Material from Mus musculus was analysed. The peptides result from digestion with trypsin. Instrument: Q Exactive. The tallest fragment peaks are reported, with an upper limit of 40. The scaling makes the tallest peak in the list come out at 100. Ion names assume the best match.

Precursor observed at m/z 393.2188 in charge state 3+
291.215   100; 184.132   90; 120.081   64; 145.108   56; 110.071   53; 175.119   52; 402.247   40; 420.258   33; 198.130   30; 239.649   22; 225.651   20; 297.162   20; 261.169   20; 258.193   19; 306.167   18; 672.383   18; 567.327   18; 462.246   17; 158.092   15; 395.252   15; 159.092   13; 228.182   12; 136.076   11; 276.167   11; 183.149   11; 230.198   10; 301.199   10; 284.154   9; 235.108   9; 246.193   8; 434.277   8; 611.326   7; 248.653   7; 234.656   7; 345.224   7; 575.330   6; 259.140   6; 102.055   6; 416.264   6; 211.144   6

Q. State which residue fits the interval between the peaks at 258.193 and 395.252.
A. gap=137.059; residue=histidine (H); residue mass=137.059

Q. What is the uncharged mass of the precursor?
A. The calculation (m/z − 1.00728) × 3 returns 1176.635 Da.

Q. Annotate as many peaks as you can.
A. 291.215: y1 +K(itraq4), 420.258: y2 +E, 567.327: y3 +F, 258.193: b1 +(itraq4)-I, 395.252: b2 +H, 198.130: b2²⁺, 248.653: b3²⁺ +T, 611.326: b4 +D, 306.167: b4²⁺, 402.247: y2-H2O, 239.649: b3-H2O²⁺, 297.162: b4-H2O²⁺, 230.198: a1, 102.055: imm. E, 110.071: imm. H, 120.081: imm. F, 145.108: intact tag

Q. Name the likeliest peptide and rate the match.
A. (itraq4)-IHTDFEK(itraq4) (0.99)